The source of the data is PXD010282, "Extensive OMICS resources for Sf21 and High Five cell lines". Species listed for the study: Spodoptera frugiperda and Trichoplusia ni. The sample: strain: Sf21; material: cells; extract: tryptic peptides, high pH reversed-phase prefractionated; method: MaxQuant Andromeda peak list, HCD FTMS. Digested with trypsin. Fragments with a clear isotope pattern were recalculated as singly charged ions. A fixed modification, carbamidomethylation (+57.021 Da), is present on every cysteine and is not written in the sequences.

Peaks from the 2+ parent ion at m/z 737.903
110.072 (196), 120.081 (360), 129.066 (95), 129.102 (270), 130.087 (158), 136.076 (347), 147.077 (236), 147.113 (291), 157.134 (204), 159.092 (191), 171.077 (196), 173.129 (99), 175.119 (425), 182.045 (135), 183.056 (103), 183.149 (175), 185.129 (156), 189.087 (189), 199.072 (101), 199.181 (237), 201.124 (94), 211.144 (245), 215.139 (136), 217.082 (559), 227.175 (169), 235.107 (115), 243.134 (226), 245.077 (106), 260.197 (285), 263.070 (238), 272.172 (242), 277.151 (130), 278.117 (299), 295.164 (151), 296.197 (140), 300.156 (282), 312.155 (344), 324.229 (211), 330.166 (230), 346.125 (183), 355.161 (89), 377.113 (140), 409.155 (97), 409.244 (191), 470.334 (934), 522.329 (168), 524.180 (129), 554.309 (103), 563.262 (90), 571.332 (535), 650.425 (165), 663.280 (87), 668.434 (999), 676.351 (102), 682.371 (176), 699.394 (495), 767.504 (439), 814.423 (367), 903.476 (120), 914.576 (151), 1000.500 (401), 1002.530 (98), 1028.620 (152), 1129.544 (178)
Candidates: {"LADM[Oxidation]NFVPTPLLK": 0.99}
Molecular formula: C68H111N15O19S
Cleavages seen: 9 of 12
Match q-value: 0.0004
Order not fixed by the main ion series: L1-A2, P8-T9, P10-L11
Peak labels:
668.434	y6
470.334	y4
767.504	y7
120.081	imm F
147.113	y1
260.197	y2
300.156	b3
129.102	y1-H2O
324.229	int. PLL
157.134	a2
409.244	int. PTPL
522.329	int. PTPLL
650.425	y6-H2O
130.087	y1-NH3
185.129	b2
1028.620	y9
914.576	y8
377.113	int. DM[Oxidation]N
524.180	int. DM[Oxidation]NF
409.155	int. M[Oxidation]NF